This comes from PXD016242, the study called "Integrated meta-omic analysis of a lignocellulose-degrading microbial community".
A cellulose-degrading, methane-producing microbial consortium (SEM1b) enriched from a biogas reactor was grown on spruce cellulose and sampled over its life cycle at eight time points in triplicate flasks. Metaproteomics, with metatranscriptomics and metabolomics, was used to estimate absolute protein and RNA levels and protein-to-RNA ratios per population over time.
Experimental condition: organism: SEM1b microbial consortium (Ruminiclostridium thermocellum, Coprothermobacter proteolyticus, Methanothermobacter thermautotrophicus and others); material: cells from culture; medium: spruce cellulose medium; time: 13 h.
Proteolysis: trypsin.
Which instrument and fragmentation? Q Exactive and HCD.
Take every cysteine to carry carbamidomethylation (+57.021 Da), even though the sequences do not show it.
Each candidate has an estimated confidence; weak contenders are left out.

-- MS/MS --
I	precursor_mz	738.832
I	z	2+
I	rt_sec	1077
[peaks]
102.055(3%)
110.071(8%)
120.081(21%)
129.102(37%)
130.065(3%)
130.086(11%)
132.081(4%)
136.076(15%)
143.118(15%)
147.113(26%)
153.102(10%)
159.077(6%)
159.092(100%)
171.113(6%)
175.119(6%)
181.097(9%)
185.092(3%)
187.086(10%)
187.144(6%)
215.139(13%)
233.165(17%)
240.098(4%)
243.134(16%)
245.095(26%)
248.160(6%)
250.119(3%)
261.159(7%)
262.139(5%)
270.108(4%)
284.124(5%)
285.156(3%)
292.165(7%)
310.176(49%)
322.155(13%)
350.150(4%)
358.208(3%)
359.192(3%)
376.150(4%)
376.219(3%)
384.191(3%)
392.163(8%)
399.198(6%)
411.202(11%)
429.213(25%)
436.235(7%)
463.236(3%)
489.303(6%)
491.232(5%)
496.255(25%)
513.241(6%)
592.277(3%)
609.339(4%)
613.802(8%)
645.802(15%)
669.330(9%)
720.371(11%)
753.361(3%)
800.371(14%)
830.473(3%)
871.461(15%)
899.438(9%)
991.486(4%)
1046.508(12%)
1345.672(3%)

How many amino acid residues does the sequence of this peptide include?
13 residues in total.

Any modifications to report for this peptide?
Yes, it carries oxidation on M4.

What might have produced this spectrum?
DAPM[+15.9949]FVMGVNHDK (99%)

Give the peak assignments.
{"y1": 147.113, "y2": 262.139, "y3": 399.198, "y4": 513.241, "y6": 669.330, "y7": 800.371, "y8": 899.438, "y9": 1046.508, "y11^2+": 645.802, "b3": 284.124, "y1-H2O": 129.102, "y1-NH3": 130.086, "y11-CH4SO^2+": 613.802, "a2": 159.077, "internal PM[+15.9949]F": 392.163, "internal PM[+15.9949]FV": 491.232, "immonium H": 110.071, "immonium F": 120.081}

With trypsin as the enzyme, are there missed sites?
No, none.

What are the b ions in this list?
b3.

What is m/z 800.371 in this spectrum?
For m/z 800.371, the assignment is y7: the last 7 residues (MGVNHDK), charge 1+.